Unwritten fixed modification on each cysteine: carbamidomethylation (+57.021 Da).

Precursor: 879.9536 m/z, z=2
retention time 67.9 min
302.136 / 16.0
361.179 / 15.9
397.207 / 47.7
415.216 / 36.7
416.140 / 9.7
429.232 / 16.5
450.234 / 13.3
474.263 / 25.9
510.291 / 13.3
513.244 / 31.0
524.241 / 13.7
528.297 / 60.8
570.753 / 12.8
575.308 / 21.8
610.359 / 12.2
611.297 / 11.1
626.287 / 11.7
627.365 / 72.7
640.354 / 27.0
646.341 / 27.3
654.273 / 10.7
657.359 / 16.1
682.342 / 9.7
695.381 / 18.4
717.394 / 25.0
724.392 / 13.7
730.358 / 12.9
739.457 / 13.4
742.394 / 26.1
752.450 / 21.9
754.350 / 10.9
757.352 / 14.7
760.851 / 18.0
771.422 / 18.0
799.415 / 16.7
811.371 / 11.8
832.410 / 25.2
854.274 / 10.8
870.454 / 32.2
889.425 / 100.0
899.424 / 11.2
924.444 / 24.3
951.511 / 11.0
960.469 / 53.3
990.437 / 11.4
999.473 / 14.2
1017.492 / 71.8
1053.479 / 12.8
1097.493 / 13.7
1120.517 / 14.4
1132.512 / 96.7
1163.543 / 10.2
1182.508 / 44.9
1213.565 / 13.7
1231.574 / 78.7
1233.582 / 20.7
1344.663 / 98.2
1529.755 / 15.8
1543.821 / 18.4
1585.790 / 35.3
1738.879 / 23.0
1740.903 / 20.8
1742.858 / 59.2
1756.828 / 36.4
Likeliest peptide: DVSIIVDGAGDAATIEGR - 0.90
Mods: none | Chemical formula: C73H123N21O29 | Bonds covered: 13 of 17 | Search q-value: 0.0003 | Order not shown by the fragments: D1-S3, E16-R18
Fragment ions: 361.179 y3, 474.263 y4, 575.308 y5, 646.341 y6, 717.394 y7, 832.410 y8, 889.425 y9, 960.469 y10, 1017.492 y11, 1132.512 y12, 1231.574 y13, 1344.663 y14, 302.136 b3, 415.216 b4, 528.297 b5, 627.365 b6, 742.394 b7, 799.415 b8, 870.454 b9, 999.473 y11-H2O, 1213.565 y13-H2O, 397.207 b4-H2O, 510.291 b5-H2O, 724.392 b7-H2O, 771.422 a8

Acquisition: Digestion: trypsin. Note that the instrument was timsTOF Pro.